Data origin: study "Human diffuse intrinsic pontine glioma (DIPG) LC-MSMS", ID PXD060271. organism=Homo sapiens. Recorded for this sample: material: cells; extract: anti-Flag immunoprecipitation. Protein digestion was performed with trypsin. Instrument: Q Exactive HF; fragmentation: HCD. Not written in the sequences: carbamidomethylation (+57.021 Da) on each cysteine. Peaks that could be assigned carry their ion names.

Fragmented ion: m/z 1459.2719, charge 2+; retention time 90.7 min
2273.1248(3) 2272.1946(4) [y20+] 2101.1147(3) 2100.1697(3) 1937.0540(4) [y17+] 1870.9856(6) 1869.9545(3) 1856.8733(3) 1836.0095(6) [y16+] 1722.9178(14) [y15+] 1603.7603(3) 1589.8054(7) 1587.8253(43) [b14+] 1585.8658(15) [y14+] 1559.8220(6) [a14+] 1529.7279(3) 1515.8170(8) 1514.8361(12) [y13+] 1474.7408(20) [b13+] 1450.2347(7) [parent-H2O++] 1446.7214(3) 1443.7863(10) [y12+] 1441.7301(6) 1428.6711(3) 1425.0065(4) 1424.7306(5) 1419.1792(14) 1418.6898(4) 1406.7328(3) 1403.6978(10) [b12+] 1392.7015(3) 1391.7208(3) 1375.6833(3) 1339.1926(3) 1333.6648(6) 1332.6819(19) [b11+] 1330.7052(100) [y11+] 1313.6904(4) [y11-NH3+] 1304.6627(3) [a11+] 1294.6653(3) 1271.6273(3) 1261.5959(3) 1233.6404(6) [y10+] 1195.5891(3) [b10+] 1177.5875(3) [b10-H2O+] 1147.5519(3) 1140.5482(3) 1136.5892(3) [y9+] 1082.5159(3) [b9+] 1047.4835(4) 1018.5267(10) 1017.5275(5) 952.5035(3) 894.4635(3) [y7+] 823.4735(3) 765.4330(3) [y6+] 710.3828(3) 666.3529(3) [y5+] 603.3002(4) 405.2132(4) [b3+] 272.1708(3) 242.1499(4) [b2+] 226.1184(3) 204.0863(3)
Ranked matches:
#1 LQYLQGDYTLHAAIPPLEEVYSLQR	very high, 99%
Chemical formula: C134H205N33O40
Calculated monoisotopic mass: 2916.5022 Da
Precursor mass error: +9.3 ppm
Intensity explained: 67%
Cleavages seen: 15 of 24
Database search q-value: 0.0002
Observed mass: 2916.529 Da
Stretches of unproven order: L1-Q2, L4-Q5, G6-Y8, L17-E18, Y21-R25